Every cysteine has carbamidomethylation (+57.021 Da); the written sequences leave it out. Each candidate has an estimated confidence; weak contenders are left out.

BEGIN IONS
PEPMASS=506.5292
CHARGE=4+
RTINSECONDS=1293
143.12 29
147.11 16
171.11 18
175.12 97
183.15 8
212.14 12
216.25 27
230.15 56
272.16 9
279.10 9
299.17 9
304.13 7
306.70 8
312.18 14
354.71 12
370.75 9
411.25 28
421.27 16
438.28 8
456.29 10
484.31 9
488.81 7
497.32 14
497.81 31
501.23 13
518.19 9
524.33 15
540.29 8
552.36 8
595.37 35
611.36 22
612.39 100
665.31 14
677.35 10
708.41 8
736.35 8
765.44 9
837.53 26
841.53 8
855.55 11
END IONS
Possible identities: {"HRLVLTQEQLHQLHDR": "60%"}
Ions assigned:
175.12	y(1)
540.29	y(4)
Another precursor seems to contribute: QEYDESGPSIVHR, charge 3, m/z 506.24; its peaks: y(2) 312.18, y(3) 411.25, y(4) 524.33, y(5) 611.36, y(6) 708.41, y(7) 765.44

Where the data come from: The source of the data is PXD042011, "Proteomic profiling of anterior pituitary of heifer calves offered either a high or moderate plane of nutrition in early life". In terms of species, the sample is from Bos taurus. Sample conditions: material: anterior pituitary; time: 21 weeks of age. Protease used: trypsin. Instrument: Q Exactive HF; fragmentation: HCD.